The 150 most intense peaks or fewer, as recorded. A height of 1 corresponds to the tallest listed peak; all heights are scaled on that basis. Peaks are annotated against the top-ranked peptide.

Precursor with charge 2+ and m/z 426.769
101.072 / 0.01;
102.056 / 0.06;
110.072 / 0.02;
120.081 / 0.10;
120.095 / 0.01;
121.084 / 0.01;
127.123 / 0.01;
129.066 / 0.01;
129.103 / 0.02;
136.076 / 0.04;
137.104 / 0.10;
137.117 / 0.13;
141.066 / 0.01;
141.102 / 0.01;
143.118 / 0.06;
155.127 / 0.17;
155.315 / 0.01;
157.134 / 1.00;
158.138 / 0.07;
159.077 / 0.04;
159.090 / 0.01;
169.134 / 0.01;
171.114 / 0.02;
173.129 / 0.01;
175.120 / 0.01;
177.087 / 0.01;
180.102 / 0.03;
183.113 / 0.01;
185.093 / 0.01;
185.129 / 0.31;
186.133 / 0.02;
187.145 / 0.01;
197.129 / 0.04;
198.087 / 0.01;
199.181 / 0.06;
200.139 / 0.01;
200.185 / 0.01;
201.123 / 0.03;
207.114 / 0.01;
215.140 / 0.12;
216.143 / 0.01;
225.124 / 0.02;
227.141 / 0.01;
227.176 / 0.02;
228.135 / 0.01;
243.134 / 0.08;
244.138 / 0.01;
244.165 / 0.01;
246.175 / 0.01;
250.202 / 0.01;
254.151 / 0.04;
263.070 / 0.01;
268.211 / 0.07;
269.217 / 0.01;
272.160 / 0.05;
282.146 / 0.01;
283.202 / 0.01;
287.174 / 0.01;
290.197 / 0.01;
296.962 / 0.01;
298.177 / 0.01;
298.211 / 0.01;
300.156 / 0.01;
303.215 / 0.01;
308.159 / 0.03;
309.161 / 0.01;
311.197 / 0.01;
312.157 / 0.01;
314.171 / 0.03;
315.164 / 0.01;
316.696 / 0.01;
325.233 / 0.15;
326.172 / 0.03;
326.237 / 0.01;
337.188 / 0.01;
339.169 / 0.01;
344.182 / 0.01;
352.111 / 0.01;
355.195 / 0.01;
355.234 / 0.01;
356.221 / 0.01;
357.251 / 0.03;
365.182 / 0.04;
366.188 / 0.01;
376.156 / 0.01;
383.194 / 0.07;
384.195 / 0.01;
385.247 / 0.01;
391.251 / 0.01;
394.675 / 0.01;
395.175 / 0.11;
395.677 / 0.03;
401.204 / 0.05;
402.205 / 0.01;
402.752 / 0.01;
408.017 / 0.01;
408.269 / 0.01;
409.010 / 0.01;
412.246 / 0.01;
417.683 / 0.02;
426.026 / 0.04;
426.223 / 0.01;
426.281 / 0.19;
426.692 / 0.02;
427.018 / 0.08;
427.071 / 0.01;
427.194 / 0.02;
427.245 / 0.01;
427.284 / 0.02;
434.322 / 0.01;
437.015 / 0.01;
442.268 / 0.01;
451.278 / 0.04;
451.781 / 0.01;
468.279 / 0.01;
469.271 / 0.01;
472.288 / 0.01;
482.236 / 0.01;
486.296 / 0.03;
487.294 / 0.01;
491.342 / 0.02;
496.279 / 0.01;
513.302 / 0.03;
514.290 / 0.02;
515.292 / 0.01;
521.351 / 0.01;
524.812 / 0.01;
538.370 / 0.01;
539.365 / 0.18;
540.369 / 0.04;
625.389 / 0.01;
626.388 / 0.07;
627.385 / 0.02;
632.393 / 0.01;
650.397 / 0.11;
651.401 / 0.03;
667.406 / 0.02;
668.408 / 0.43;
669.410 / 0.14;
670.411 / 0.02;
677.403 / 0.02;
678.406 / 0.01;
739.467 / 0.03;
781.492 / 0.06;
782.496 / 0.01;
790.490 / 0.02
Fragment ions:
* 155.127 = y1
* 268.211 = y2
* 325.233 = y3
* 539.365 = y5
* 668.408 = y6
* 781.492 = y7
* 391.251 = y7²⁺
* 185.129 = b2
* 314.171 = b3
* 137.117 = y1-H2O
* 250.202 = y2-H2O
* 408.269 = y4-H2O
* 521.351 = y5-H2O
* 650.397 = y6-H2O
* 157.134 = a2
* 141.066 = int TG-H2O
* 143.118 = int GL-CO
* 159.077 = int TG
* 171.114 = int GL
* 187.145 = int LT-CO
* 197.129 = int LT-H2O
* 215.140 = int LT
* 225.124 = int LE-H2O
* 243.134 = int LE
* 254.151 = int LTG-H2O
* 272.160 = int LTG
* 326.172 = int ELT-H2O
* 344.182 = int ELT
* 356.221 = int LEL
* 385.247 = int LTGL
* 401.204 = int ELTG
* 102.056 = immonium E
* 158.138 = a2 13C
* 186.133 = b2 13C
* 216.143 = int LT 13C
* 244.138 = int LE 13C
* 269.217 = y2 13C
* 326.237 = y3 13C
* 402.205 = int ELTG 13C
* 540.369 = y5 13C
* 651.401 = y6-H2O 13C
* 669.410 = y6 13C
* 670.411 = y6 13C2
* 782.496 = y7 13C
Proposed peptide: ALELTGLK(+8.01)
Conf.: very strong
Next best: nothing close
Modified residues: a heavy SILAC label on K8
Bonds covered: 6 of 7
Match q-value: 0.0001
Protein: Nucleolin (NCL, P19338)
Measured neutral mass: 851.523 Da
Order taken from the database: L4-T5

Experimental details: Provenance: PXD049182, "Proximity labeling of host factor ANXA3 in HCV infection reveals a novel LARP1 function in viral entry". The proteins were cleaved with trypsin. The fragmentation method was HCD, and the measurements were made on Q Exactive.